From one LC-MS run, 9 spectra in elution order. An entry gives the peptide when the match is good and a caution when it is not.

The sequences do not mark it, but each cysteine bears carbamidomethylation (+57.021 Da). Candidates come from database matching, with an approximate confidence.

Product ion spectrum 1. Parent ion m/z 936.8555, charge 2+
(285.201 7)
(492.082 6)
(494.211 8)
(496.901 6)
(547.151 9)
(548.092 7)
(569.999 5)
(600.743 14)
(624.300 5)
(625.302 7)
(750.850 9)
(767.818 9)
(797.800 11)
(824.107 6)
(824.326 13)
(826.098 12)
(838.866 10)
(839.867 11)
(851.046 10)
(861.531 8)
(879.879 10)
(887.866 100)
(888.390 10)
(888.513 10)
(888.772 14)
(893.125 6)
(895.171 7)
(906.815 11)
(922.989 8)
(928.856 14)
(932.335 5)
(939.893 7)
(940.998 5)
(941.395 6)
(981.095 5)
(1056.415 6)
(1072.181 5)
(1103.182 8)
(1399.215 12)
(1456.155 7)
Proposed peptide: RKPS(+79.97)TS(+79.97)DDSDSNFEK
Confidence: tentative, 45%
Alternatives: RKPS(+79.97)T(+79.97)SDDSDSNFEK (speculative, 25%); RKPST(+79.97)S(+79.97)DDSDSNFEK (speculative, 20%)
Peak identities for the first candidate:
mz,ion
887.866,parent-H3PO4++
285.201,b2
1056.415,y9
941.395,y8
932.335,b7
624.300,y5

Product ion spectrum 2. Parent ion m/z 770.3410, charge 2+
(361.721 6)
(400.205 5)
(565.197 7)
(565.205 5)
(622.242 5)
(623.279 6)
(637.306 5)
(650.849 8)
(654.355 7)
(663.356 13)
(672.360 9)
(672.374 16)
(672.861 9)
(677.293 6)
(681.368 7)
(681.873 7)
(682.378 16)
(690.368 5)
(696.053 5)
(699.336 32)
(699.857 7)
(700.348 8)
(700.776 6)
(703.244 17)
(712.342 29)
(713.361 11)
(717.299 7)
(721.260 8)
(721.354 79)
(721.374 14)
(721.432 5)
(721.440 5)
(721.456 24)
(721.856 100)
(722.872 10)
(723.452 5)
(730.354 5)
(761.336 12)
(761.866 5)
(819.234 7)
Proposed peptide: APQTS(+79.97)SS(+79.97)PPPVRR
Confidence: speculative, 25%
Alternatives: APQT(+79.97)SSS(+79.97)PPPVRR (speculative, 25%); APQTSS(+79.97)S(+79.97)PPPVRR (speculative, 20%); APQTS(+79.97)S(+79.97)SPPPVRR (speculative, 10%)
Peak identities for the first candidate:
mz,ion
721.354,parent-H3PO4++
761.336,parent-H2O++
721.260,b7-H3PO4
819.234,b7
677.293,y11-H2O++
721.440,y6
637.306,y11-H3PO4++
565.205,b5

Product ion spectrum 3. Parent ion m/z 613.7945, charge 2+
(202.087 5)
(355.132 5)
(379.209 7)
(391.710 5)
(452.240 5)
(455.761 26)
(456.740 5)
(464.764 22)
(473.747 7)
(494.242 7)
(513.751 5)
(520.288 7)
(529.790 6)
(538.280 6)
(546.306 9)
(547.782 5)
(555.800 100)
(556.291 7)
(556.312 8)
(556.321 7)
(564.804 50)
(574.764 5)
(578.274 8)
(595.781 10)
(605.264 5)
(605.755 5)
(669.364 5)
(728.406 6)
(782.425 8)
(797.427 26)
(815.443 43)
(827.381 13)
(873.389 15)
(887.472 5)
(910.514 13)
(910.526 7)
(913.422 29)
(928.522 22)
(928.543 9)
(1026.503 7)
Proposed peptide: AEISS(+79.97)IRENK
Confidence: good, 90%
Alternatives: AEIS(+79.97)SIRENK (speculative, 10%)
Peak identities for the first candidate:
mz,ion
564.804,parent-H3PO4++
815.443,y7-H3PO4
913.422,y7
928.522,y8-H3PO4
464.764,y8-H3PO4++
546.306,y4
578.274,y9++
1026.503,y8
728.406,y6-H3PO4
513.751,y8++

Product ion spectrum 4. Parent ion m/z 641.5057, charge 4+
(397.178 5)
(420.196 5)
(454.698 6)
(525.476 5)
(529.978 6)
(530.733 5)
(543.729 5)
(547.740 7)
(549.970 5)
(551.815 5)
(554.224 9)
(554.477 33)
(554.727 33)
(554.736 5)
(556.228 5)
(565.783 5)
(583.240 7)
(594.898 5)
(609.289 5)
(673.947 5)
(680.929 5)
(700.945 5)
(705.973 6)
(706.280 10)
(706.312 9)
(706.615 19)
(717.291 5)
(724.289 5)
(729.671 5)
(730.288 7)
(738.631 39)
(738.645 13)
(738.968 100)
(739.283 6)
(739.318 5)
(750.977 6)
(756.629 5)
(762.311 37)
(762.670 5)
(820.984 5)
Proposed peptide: DYAPPPRDY(+79.97)TYRDY(+79.97)GHSSSR
Confidence: speculative, 10%
Alternatives: DYAPPPRDYTY(+79.97)RDY(+79.97)GHSSSR (speculative, 10%); DY(+79.97)APPPRDYTYRDY(+79.97)GHSSSR (speculative, 5%); DYAPPPRDY(+79.97)TY(+79.97)RDYGHSSSR (speculative, 5%)
Peak identities for the first candidate:
mz,ion
738.968,y17+++ 13C
738.631,y17+++
762.311,y18+++
706.615,y16+++ 13C
706.280,y16+++
554.224,y17++++

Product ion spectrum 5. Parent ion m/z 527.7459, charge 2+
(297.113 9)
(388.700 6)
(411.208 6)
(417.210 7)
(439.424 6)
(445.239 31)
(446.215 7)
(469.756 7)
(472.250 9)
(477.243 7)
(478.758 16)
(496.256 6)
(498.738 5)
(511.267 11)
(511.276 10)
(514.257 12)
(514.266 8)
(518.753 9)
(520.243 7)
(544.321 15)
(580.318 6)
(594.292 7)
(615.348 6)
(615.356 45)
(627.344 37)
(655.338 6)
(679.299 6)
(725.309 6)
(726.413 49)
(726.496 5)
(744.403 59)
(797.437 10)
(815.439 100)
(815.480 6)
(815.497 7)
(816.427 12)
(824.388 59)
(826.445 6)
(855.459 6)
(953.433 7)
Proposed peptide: TEVLS(+79.97)PNSK
Confidence: firm, 99%
Alternatives: none found
Peak identities:
mz,ion
824.388,y7
726.413,y7-H3PO4
627.344,y6-H3PO4
445.239,y4
478.758,parent-H3PO4++
514.266,y5-H3PO4
953.433,y8
725.309,y6
855.459,y8-H3PO4

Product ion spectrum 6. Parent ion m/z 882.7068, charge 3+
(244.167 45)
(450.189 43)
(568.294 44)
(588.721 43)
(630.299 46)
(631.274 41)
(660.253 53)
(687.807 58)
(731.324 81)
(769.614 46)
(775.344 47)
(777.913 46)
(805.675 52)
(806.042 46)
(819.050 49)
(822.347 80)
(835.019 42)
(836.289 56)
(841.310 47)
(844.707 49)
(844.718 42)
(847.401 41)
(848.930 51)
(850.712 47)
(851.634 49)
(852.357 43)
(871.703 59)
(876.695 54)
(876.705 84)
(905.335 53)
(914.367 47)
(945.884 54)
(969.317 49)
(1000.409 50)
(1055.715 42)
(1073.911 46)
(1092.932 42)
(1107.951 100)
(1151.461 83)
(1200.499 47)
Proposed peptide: GSSLSSESS(+79.97)PVSSPATNHSS(+79.97)PASTPK
Confidence: speculative, 15%
Alternatives: GSSLSSESSPVSS(+79.97)PATNHSS(+79.97)PASTPK (speculative, 5%); GSSLSSES(+79.97)SPVSSPATNHSS(+79.97)PASTPK (speculative, 5%)
Peak identities for the first candidate:
mz,ion
1107.951,b22++
1151.461,b23++
731.324,y14++
687.807,y13++
876.695,parent-H2O+++
805.675,y23+++
244.167,y2

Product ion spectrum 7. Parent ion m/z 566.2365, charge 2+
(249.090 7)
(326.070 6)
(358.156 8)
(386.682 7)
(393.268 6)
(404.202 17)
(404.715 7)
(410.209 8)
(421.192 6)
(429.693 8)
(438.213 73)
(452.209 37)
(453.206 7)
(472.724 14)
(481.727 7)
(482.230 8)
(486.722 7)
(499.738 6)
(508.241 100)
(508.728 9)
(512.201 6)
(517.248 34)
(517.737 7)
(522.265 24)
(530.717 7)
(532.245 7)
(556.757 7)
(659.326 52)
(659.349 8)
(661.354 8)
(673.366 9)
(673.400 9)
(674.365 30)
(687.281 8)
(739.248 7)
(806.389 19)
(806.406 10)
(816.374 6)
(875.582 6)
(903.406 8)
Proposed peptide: ASS(+79.97)FHEFAR
Confidence: good, 85%
Alternatives: AS(+79.97)SFHEFAR (speculative, 10%)
Peak identities for the first candidate:
mz,ion
438.213,y7-H3PO4++
659.326,y5
517.248,parent-H3PO4++
522.265,y4
806.389,y6
482.230,y8-H3PO4++ 13C
530.717,y8++
481.727,y8-H3PO4++
739.248,b6
326.070,b3

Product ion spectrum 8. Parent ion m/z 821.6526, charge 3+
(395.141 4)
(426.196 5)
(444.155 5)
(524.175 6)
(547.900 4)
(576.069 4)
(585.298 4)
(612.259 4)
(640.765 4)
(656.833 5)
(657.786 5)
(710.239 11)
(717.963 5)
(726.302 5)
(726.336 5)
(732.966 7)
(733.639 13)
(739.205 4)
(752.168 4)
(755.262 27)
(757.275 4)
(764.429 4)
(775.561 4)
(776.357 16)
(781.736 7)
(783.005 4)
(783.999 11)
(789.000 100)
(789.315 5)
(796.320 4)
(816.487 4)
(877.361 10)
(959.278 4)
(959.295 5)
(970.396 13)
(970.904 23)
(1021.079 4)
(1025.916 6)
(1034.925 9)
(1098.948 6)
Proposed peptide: S(+79.97)VQEGENPDDGVRGS(+79.97)PPEDYR
Confidence: good, 85%
Alternatives: none found
Peak identities:
mz,ion
789.000,parent-H3PO4+++
970.904,y17++ 13C
776.357,y6
970.396,y17++
710.239,b6
877.361,y15++
1034.925,y18++
732.966,y19+++
524.175,b4
1025.916,y18-H2O++
1098.948,y19++
426.196,b4-H3PO4
726.302,b7-H3PO4
612.259,b6-H3PO4

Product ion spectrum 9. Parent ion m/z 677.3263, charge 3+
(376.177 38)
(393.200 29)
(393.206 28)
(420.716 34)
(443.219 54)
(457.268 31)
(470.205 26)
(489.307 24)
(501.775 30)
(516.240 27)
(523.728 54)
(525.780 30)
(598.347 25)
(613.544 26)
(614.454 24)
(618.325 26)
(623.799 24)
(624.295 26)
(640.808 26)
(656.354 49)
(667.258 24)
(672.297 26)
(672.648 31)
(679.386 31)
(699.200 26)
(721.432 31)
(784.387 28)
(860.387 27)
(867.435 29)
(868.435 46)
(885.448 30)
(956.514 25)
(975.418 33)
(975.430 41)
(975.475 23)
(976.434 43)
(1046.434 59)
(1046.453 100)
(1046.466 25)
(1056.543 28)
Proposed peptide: RVEAAQETVADY(+79.97)QQTIK
Confidence: good, 90%
Alternatives: none found
Peak identities:
mz,ion
1046.453,y8
443.219,b8++
523.728,y8++
975.418,y7
885.448,b8
867.435,b8-H2O
784.387,b7
860.387,y6
624.295,y10++ 13C
623.799,y10++
489.307,y4

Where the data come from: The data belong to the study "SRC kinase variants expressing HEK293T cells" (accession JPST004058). Biological source: Homo sapiens. Conditions of this sample: strain: HEK293T; material: cell lysate; extract: TiO2 phosphopeptide enrichment. enzyme=trypsin.